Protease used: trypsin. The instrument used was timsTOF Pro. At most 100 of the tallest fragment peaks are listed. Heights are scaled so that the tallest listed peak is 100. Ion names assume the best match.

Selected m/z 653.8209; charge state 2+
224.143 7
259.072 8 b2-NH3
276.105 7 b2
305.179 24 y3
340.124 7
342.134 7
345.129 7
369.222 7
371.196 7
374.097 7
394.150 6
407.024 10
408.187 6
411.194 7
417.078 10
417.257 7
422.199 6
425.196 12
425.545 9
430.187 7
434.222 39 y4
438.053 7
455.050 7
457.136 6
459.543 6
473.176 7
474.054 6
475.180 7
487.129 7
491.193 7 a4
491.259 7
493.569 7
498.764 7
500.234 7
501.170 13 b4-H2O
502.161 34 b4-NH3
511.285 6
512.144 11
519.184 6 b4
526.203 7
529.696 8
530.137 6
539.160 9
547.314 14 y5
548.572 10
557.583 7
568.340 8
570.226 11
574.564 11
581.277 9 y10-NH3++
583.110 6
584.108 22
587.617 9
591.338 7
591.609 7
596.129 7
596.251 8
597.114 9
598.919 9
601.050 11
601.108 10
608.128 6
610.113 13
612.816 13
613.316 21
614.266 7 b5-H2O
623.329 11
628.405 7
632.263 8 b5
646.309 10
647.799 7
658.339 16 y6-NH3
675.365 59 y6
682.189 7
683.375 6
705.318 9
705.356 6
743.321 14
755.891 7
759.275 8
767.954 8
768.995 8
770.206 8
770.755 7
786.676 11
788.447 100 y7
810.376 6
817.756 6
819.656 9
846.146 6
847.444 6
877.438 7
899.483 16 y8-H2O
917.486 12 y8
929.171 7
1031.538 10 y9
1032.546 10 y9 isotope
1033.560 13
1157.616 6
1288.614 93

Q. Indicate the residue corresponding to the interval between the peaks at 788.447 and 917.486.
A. That is a gap of 129.039, so it matches glutamate (E) (residue mass 129.043).

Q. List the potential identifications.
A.
* QM[Oxidation]NEIQIEASK (0.99)